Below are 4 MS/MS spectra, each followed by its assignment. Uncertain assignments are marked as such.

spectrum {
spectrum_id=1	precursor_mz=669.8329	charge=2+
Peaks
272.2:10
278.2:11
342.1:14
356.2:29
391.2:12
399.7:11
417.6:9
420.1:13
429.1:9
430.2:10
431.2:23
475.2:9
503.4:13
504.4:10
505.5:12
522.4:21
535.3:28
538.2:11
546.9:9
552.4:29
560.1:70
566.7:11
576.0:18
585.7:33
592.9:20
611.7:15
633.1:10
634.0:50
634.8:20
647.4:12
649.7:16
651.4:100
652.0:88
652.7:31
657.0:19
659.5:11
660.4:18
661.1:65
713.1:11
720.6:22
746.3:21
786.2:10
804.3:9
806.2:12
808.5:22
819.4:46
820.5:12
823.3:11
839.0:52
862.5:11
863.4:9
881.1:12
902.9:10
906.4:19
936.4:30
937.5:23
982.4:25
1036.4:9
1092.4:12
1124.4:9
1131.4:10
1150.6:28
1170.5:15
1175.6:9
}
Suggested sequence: STTISNDGATIMK
Estimated probability: 30%
Lower-ranked matches: -
Labelled peaks:
- b3-H2O, 272.2
- y2, 278.2
- y3, 391.2
- y4-NH3, 475.2
- y11^2, 576.0
- prec-H2O^2, 661.1
- y9, 936.4
- y9+i, 937.5
- y11, 1150.6
- b12-NH3, 1175.6

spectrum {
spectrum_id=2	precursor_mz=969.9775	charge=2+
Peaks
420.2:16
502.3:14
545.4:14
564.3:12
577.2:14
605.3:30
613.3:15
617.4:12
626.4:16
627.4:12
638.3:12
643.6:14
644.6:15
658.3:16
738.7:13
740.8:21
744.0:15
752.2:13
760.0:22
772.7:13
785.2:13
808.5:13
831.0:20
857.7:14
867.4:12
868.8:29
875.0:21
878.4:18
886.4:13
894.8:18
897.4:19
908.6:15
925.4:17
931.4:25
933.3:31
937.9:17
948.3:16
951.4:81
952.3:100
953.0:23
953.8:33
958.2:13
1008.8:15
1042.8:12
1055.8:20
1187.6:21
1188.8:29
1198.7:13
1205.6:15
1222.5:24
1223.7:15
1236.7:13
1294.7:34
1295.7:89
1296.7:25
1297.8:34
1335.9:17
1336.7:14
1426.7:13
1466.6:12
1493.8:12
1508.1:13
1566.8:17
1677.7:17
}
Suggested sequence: TM(+15.99)LELLNQLDGFEASNK
Estimated probability: 45%
Lower-ranked matches: -
Labelled peaks:
- y7, 752.2
- y8, 867.4
- b10, 1187.6
- y11-NH3, 1205.6
- y11, 1222.5
- y11+i, 1223.7
- y12, 1335.9

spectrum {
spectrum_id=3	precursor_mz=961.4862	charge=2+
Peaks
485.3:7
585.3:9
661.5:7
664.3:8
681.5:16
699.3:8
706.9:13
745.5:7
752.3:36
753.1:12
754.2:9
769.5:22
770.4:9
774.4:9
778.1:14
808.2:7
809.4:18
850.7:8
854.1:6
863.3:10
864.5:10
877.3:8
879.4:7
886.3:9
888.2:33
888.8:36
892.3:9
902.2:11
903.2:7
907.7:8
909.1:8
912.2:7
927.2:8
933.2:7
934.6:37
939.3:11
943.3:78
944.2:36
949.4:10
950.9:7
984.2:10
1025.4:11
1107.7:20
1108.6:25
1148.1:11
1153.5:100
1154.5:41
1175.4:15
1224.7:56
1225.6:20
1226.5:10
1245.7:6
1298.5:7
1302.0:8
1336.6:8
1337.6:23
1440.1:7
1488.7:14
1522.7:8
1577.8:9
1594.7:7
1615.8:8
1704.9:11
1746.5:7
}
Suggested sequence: NITANAIAPGFIASDM(+15.99)TAK
Estimated probability: 55%
Lower-ranked matches: -
Labelled peaks:
- b6, 585.3
- b8-NH3, 752.3
- b8, 769.5
- b8+i, 770.4
- y11, 1153.5
- y11+i, 1154.5
- y12, 1224.7
- y12+i, 1225.6
- y13, 1337.6
- y15, 1522.7
- b17, 1704.9

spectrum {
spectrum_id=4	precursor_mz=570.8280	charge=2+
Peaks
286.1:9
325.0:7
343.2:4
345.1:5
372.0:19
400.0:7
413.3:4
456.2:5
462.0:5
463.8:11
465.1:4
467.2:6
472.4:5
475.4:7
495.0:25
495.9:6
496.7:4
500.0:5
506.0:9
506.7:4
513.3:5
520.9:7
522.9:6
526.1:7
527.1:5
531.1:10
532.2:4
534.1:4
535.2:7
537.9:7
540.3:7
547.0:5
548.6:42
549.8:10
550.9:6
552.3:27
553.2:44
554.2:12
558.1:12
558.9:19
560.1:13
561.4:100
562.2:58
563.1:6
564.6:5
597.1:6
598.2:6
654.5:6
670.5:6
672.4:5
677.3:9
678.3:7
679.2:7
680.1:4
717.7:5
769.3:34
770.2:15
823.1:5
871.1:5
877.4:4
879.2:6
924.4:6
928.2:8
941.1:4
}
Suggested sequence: TNRPPISLSR
Estimated probability: 30%
Lower-ranked matches: -
Labelled peaks:
- b3, 372.0
- prec-H2O^2, 561.4
- y6, 672.4
- y7, 769.3
- y7+i, 770.2

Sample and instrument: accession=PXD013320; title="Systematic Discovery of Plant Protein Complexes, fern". This one is from Ceratopteris richardii. Protease for the digest: trypsin. Instrument of acquisition: Orbitrap Fusion. The fragment scans are low resolution (about ±0.5 m/z).